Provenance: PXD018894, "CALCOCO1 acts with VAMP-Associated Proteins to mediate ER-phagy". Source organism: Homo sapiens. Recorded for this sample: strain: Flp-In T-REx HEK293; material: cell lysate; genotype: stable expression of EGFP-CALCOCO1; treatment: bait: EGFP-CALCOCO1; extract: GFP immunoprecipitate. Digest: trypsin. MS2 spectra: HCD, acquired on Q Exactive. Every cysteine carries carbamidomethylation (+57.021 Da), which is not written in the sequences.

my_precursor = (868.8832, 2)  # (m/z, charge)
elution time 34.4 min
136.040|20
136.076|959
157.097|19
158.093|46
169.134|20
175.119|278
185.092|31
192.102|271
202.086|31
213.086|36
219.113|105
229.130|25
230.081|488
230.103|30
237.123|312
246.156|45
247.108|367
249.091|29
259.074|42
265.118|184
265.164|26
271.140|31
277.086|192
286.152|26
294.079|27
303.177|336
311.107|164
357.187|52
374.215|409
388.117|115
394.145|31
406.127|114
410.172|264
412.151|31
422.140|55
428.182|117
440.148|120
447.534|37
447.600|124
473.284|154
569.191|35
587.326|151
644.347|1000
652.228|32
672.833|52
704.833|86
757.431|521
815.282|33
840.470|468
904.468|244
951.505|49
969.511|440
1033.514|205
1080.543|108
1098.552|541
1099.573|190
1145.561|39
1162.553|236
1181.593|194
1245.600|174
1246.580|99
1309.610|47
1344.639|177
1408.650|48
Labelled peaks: imm Y = 136.08 | y(1)-NH3 = 158.09 | y(1) = 175.12 | y(2)-NH3 = 229.13 | a(2) = 237.12 | y(2) = 246.16 | b(2)-H2O = 247.11 | int. M[+15.9949]E-CO = 249.09 | int. M[+15.9949]E-H2O = 259.07 | b(2) = 265.12 | int. GNV = 271.14 | int. M[+15.9949]E = 277.09 | y(3)-NH3 = 286.15 | y(3) = 303.18 | int. YM[+15.9949] = 311.11 | y(4)-NH3 = 357.19 | y(4) = 374.22 | int. M[+15.9949]EE-H2O = 388.12 | int. TYM[+15.9949]-H2O = 394.15 | int. M[+15.9949]EE = 406.13 | b(3)-H2O = 410.17 | int. TYM[+15.9949] = 412.15 | int. YM[+15.9949]E-H2O = 422.14 | b(3) = 428.18 | int. YM[+15.9949]E = 440.15 | y(5) = 473.28 | int. YM[+15.9949]EE = 569.19 | y(6) = 587.33 | y(7) = 644.35 | y(8) = 757.43 | y(9)-CH4SO = 840.47 | y(9) = 904.47 | y(10)-CH4SO = 969.51 | y(10) = 1033.51 | y(11)-CH4SO = 1098.55 | y(11) = 1162.55 | y(13)-CH4SO = 1408.65
Rank 1: YTYM[+15.9949]EEM[+15.9949]LGNVAGAR
How sure: firm
Modifications: oxidation on M4 and oxidation on M7; Calculated mass: 1735.7546 Da; Error: -1.6 ppm; Backbone bonds with an ion: 13 of 14; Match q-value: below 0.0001; Order not fixed by the main ion series: Y1-T2